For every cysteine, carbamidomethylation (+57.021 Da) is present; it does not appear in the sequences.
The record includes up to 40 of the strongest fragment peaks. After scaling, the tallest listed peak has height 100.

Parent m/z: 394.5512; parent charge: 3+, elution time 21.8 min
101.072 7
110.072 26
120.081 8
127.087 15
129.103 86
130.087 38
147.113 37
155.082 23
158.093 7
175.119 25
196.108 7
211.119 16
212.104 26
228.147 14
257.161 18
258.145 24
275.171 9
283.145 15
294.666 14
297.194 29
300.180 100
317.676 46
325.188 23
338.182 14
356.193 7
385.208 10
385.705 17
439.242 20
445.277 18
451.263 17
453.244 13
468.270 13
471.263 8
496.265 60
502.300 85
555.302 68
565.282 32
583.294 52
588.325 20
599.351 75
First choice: ARGPGGSPGGLQK
Match confidence: firm
Mods: none | Elemental formula: C49H84N18O16 | Precursor error: +0.4 ppm | Explained intensity: 78% | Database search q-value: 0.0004 | Source protein: Protein phosphatase 1 regulatory subunit 14A (PPP1R14A, Q96A00) | Species: Homo sapiens | Neutral mass: 1180.632 Da | Residues the ladder does not order: A1-R2, G3-G5, G10-L11
Explained peaks:
imm Q 101.072
int. GP-CO 127.087
y1-H2O 129.103
y1-NH3 130.087
y1 147.113
int. GP 155.082
b2-NH3 211.119
int. GPG 212.104
b2 228.147
y2-H2O 257.161
y2-NH3 258.145
y2 275.171
b7-H2O++ 283.145
y6++ 300.180
int. PGGL 325.188
int. GGLQ 356.193
b5 439.242
y4 445.277
int. PGGLQ 453.244
a6 468.270
b6 496.265
y5 502.300
a7 555.302
b7-H2O 565.282
b7 583.294
y6 599.351

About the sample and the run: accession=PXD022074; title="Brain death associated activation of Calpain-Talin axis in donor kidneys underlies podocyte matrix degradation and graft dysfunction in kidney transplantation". Organism(s): Homo sapiens. Experimental condition: run type: fraction series; material: kidney cortex biopsy, pooled; fraction: gel slice 21. Digestion enzyme: trypsin. These spectra were measured on Q Exactive HF.